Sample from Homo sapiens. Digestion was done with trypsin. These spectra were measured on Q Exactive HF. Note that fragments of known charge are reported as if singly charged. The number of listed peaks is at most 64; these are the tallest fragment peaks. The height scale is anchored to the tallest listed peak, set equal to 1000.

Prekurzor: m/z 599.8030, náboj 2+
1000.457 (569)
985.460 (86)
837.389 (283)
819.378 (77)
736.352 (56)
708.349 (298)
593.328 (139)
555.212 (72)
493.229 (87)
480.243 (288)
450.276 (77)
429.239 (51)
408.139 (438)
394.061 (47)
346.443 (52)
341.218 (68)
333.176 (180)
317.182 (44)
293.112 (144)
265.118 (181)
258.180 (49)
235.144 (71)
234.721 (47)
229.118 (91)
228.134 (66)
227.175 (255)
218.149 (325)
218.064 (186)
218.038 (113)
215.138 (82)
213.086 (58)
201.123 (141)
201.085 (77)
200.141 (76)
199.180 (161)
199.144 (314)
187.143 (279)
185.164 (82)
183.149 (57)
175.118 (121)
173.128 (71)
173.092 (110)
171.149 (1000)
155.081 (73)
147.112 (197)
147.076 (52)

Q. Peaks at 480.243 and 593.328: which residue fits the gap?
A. The gap equals 113.085 and corresponds to leucine or isoleucine (L/I), which has a residue mass of 113.084.

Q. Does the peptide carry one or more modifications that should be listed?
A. None to report.

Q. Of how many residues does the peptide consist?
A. Residue count: 10.

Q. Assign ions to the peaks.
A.
147.112: y1 +K
218.149: y2 +A
333.176: y3 +D
480.243: y4 +F
593.328: y5 +I
708.349: y6 +D
837.389: y7 +E
1000.457: y8 +Y
199.144: b2 +VV
201.123: y2-NH3
819.378: y7-H2O
171.149: a2
229.118: internal DI
265.118: internal YE-CO
293.112: internal YE
408.139: internal YED

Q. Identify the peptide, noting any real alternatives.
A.
1) VVYEDIFDAK (prob. 0.99)